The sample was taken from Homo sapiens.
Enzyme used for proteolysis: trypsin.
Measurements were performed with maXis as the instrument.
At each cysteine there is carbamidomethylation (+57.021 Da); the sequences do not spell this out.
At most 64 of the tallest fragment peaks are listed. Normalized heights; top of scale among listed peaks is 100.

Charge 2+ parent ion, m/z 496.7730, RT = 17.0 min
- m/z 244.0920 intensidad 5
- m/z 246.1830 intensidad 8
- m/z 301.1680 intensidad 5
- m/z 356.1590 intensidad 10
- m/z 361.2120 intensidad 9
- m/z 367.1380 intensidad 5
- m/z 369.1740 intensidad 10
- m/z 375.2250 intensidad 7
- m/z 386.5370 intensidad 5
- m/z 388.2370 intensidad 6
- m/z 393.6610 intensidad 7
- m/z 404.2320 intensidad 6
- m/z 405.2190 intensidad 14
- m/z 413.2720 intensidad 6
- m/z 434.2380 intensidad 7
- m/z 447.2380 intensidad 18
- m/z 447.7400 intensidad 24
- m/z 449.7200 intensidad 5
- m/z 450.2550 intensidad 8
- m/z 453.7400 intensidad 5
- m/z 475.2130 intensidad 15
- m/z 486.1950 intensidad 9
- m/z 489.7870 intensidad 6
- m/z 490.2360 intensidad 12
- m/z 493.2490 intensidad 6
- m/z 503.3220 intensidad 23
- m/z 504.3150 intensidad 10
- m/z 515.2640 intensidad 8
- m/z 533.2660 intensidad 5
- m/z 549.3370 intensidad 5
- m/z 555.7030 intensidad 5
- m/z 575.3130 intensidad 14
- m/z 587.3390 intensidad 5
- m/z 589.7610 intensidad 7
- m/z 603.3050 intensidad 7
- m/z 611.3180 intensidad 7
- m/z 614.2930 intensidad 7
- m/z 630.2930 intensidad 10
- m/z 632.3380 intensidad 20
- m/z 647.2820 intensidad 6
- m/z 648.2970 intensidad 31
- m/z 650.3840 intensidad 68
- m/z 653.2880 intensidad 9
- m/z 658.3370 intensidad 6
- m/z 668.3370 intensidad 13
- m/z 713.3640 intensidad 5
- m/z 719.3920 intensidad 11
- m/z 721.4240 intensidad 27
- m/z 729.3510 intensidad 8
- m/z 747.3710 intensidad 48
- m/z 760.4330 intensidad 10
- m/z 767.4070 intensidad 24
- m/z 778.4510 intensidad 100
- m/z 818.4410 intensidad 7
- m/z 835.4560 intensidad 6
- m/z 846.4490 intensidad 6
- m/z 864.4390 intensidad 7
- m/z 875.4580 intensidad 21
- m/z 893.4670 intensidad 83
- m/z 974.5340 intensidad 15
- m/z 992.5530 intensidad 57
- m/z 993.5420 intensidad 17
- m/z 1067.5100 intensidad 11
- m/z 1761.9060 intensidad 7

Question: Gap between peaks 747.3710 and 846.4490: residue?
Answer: A residue mass of 99.0684, that of valine (V), matches the observed gap of 99.0780.

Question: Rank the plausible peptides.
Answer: {"VDGAFKEVK": 0.99}

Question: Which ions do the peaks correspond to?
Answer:
244.09	int(DGA)
246.18	y2
361.21	y6²⁺
375.23	y3
404.23	int(GAFK)
447.24	y8²⁺
490.24	b5
503.32	y4
650.38	y5
721.42	y6
729.35	b7-H2O
747.37	b7
760.43	y7-H2O
778.45	y7
818.44	a8
846.45	b8
875.46	y8-H2O
893.47	y8

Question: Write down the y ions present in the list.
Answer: y2, y3, y4, y5, y6, y7 and y8.